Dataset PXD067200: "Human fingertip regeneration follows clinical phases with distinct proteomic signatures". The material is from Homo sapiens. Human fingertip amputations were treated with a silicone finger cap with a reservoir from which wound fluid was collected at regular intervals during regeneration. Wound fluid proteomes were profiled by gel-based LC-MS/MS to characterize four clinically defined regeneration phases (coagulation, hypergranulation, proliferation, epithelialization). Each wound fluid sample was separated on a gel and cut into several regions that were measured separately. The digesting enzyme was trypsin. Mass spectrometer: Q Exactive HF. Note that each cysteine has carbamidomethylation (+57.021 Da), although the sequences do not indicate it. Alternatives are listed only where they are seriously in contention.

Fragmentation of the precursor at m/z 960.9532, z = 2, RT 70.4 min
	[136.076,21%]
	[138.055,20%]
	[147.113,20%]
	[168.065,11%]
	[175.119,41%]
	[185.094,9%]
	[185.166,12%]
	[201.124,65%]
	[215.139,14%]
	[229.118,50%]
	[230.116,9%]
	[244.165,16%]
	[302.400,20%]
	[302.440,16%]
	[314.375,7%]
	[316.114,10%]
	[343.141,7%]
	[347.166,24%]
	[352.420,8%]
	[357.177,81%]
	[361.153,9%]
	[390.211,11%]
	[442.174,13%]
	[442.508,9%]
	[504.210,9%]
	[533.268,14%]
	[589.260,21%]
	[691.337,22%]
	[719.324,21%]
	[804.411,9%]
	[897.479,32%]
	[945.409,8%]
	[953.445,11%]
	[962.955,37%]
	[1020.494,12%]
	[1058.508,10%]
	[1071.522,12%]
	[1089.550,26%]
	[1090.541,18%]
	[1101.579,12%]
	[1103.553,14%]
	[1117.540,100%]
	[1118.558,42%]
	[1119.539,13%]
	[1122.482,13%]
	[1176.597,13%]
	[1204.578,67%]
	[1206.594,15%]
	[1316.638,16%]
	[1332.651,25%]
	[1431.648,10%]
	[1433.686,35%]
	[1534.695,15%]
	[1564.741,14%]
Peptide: DIQMTQSPS[Formyl]TLSASVGDR
Posterior probability: 0.50
Other contenders: DIQMTQSPST[Formyl]LSASVGDR - 0.35
The fragments leave the site open.
Neutral mass: 1919.892 Da
What each peak is (best match): y1 = 175.119 | y3 = 347.166 | y5 = 533.268 | y7 = 691.337 | y10 = 1020.494 | y11 = 1117.540 | y12 = 1204.578 | y13 = 1332.651 | y14 = 1433.686 | y15 = 1564.741 | b2 = 229.118 | b3 = 357.177 | b5 = 589.260 | a2 = 201.124 | int(SP) = 185.094 | int(TL) = 215.139 | int(QMT-H2O) = 343.141 | int(QMT) = 361.153